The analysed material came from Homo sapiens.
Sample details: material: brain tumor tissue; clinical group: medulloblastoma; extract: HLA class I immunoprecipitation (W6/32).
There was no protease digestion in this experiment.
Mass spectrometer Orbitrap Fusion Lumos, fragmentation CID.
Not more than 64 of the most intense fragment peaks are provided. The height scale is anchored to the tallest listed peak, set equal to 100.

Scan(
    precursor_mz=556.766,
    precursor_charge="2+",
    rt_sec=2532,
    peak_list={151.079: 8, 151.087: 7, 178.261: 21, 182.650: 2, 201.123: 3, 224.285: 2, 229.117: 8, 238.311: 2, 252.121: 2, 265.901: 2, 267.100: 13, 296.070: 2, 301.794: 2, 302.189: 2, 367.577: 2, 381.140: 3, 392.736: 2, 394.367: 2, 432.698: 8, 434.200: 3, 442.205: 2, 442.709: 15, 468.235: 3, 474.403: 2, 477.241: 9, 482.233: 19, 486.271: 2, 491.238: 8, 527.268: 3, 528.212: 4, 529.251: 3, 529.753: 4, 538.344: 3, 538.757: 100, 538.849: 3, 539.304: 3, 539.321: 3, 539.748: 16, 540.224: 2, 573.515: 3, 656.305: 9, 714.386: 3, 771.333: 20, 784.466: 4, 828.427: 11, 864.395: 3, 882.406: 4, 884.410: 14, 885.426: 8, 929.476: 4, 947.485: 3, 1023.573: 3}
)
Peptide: EVIDKFNTM[Oxidation]
Confidence: very strong
Explained intensity: 29%; Backbone bonds with an ion: 7 of 8; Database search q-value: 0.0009; Precursor neutral mass: 1111.517 Da; Order not fixed by the main ion series: E1-V2
Peak annotations:
771.33 → y(6)
442.71 → y(7)^2
884.41 → y(7)
267.10 → y(2)
828.43 → b(7)-H2O
656.31 → y(5)
229.12 → b(2)
528.21 → y(4)
929.48 → b(8)-H2O
947.49 → b(8)
381.14 → y(3)
434.20 → y(7)-NH3^2
714.39 → b(6)-H2O
201.12 → a(2)